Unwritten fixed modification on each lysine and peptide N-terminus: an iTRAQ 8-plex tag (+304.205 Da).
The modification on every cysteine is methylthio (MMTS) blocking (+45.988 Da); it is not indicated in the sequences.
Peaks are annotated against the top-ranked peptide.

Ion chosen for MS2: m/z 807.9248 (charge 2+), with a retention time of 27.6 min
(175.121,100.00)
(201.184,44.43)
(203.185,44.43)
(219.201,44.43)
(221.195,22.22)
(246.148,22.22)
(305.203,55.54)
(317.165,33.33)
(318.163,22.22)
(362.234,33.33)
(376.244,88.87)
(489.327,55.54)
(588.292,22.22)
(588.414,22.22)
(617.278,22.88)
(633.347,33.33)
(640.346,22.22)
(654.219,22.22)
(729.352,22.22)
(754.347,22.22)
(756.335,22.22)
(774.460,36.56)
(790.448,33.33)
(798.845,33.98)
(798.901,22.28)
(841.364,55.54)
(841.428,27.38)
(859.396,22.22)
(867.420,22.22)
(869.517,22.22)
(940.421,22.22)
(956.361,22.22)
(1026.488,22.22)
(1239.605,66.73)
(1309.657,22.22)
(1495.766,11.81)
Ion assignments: 175.121 [y1 +R]; 617.278 [y5]; 754.347 [y6 +H]; 841.364 [y7 +S]; 1239.605 [y11]; 376.244 [b1 +A]; 489.327 [b2 +L]; 588.414 [b3 +V]; 774.460 [b5 +AD]; 798.901 [parent-18^2]
Suggested sequence: ALVADSHPESER (prob. 99%)
Modifications: only the fixed ones
Molecular formula: C61[13C]7H111N20[15N]O24
Theoretical neutral mass: 1613.8316 Da
Precursor mass error: +2.1 ppm

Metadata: Sample origin: Homo sapiens. The sample: strain: Calu-3; material: cells. The protein sample was treated with trypsin for digestion. Tandem mass spectra were obtained on TripleTOF 5600.